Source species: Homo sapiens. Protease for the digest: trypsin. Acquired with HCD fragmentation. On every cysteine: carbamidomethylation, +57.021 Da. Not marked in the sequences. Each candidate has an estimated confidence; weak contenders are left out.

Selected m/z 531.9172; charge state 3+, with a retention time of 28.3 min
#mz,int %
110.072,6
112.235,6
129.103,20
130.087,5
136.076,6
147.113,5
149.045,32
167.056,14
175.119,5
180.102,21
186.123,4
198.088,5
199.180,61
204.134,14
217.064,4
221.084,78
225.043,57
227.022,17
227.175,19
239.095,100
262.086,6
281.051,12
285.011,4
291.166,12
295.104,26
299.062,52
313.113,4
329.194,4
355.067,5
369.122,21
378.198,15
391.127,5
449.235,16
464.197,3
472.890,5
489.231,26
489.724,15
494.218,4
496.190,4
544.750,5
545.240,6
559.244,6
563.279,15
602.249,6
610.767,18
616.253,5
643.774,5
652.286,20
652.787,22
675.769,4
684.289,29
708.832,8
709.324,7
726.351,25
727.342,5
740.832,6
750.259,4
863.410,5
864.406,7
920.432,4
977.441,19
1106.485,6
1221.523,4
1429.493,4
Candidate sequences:
1. ILM[Oxidation]NEGGHYNASSGK, 99%
Molecular formula: C66H104N20O24S
Calculated mass: 1592.7253 Da
Intensity explained: 41%
Neutral mass: 1592.730 Da
Fragment annotation: imm H at 110.072, y1-18 at 129.103, y1-17 at 130.087, imm Y at 136.076, y1 at 147.113, y2-18 at 186.123, a2 at 199.180, y2 at 204.134, b2 at 227.175, y3 at 291.166, y4 at 378.198, internal M[Oxidation]NE at 391.127, y5 at 449.235, y10^2 at 489.231, y14^3 at 494.218, y11-17^2 at 545.240, y6 at 563.279, y12-17^2 at 602.249, y12^2 at 610.767, b12-17^2 at 643.774, b12^2 at 652.286, b12^2 isotope at 652.787, y13-17^2 at 675.769, y13^2 at 684.289, y14-64^2 at 708.832, y7-17 at 709.324, y14^2 at 740.832, y8 at 863.410, y9 at 920.432, y10 at 977.441, y11 at 1106.485